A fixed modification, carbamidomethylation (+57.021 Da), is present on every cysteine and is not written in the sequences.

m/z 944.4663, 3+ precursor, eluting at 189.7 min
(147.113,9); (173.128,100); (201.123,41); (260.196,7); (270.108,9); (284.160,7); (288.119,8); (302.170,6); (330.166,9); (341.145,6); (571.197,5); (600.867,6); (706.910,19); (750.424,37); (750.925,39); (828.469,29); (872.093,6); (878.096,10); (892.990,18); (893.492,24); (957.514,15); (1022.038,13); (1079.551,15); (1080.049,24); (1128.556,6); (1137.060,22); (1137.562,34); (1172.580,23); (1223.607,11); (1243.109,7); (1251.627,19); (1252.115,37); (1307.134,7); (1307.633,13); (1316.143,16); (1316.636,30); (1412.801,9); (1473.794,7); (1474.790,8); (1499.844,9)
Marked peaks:
y1	147.113
y2	260.196
y11²⁺	600.867
y13	1412.801
y13²⁺	706.910
y14	1499.844
y14²⁺	750.424
y16²⁺	828.469
y17²⁺	892.990
y18²⁺	957.514
y19²⁺	1022.038
y20²⁺	1079.551
y21²⁺	1137.060
y22²⁺	1172.580
y25²⁺	1316.143
b2	201.123
b3	330.166
y21-NH3²⁺	1128.556
y24-NH3²⁺	1243.109
y25-H2O²⁺	1307.134
y25-NH3²⁺	1307.633
a2	173.128
a3	302.170
internal-EGT-H2O	270.108
internal-VSP	284.160
internal-EGT	288.119
y14²⁺ iso1	750.925
y17²⁺ iso1	893.492
y20²⁺ iso1	1080.049
y21²⁺ iso1	1137.562
y25²⁺ iso1	1316.636
Match: SIEGTADDEEEGVSPDTAIRSGLELLK
Confidence: 99%
Close rivals: none found
PTMs: none | Elemental formula: C118H195N31O49 | Explained intensity: 85% | Cleavages seen: 14 of 26 | From protein: Sister chromatid cohesion protein PDS5 homolog A (PDS5A, Q29RF7) | Position in protein: 638-664 | Protein's organism: Homo sapiens | Neutral mass: 2830.377 Da

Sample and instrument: The sample was sourced from Homo sapiens. Experimental condition: method: Q Exactive, LC-MS/MS. Peptides were produced with trypsin as the protease. Fragmented using HCD.